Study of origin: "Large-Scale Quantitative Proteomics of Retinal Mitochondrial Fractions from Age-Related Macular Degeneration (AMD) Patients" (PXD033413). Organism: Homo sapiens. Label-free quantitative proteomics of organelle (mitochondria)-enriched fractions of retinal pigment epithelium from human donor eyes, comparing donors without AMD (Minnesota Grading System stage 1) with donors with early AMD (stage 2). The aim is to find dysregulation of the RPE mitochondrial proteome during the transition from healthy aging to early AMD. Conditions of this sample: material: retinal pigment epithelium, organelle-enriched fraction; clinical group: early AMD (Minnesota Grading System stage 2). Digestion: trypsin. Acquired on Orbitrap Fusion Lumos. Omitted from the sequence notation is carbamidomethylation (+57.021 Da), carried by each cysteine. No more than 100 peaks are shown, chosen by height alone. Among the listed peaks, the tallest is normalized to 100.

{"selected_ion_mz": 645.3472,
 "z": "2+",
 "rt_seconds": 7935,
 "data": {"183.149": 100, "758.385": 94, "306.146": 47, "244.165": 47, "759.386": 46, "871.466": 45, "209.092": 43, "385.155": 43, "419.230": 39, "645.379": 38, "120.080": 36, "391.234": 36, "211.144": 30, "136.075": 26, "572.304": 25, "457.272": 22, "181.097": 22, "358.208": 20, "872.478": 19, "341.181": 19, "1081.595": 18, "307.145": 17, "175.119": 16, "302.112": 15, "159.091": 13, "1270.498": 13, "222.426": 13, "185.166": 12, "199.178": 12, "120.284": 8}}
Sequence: (-17.03)-QPPLIWDVNPK (99%)
Mods: cyclisation to pyroglutamate on the N-terminus; Chemical formula: C62H92N14O16; Calculated monoisotopic mass: 1288.6816 Da; Error: -1.3 ppm; Intensity explained: 73%; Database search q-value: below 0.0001; Protein: CMP-N-acetylneuraminate-beta-galactosamide-alpha-2,3-sialyltransferase 4 (ST3GAL4, Q11206); Residues: 217-227; Measured neutral mass: 1288.680 Da
Fragment ions:
ion	m/z
immonium W	159.091
a2	181.097
PL-CO internal	183.149
b2	209.092
PL internal	211.144
y2	244.165
WD internal	302.112
b3	306.146
y3-NH3	341.181
y3	358.208
a4	391.234
b4	419.230
y4	457.272
y5	572.304
y6	758.385
y6 M+1	759.386
y7	871.466
y9	1081.595